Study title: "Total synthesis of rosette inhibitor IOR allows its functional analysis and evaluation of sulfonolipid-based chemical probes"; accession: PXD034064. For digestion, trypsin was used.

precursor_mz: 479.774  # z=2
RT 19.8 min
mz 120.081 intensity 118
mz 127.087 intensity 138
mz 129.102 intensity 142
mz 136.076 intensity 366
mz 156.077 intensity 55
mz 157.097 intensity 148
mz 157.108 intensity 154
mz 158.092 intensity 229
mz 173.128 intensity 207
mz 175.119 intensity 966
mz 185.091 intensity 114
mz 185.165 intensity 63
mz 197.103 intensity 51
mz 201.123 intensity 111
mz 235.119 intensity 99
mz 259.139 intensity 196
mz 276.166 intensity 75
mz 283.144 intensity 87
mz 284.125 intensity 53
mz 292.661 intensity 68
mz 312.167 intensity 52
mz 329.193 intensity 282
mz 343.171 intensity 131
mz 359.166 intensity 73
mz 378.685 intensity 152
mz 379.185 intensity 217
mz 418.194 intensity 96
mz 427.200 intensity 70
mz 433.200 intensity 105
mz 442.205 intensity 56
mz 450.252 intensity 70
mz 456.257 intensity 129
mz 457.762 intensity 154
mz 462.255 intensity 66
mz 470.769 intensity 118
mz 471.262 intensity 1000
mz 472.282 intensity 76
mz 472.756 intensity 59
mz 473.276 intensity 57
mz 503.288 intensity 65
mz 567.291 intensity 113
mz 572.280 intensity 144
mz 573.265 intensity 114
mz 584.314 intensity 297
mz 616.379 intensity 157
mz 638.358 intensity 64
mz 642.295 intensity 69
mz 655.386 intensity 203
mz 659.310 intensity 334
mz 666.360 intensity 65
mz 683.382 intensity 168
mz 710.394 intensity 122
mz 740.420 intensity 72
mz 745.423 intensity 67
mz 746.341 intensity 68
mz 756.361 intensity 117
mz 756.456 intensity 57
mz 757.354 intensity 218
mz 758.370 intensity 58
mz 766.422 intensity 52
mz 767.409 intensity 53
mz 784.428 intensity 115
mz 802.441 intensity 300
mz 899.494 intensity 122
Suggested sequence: RGELQVTR (0.99)
Mods: none
Theoretical neutral mass: 957.5356 Da
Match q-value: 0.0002
Order not shown by the fragments: none
Peaks accounted for:
y1: 175.119
y2: 276.166
y4: 503.288
y5: 616.379
y6: 745.423
y7: 802.441
b3: 343.171
b4: 456.257
b5: 584.314
b5++: 292.661
b6: 683.382
b7: 784.428
y1-H2O: 157.108
y1-NH3: 158.092
y2-NH3: 259.139
b2-NH3: 197.103
b5-NH3: 567.291
b6-NH3: 666.360
b7-H2O: 766.422
b7-NH3: 767.409
a6: 655.386
p-H2O++: 470.769
p-NH3++: 471.262
Further peaks fit a co-eluting peptide: LSPSNEPGR/2 at m/z 478.74, with b2 201.123, y3 329.193, y5 572.280, y6 659.310, y7 756.361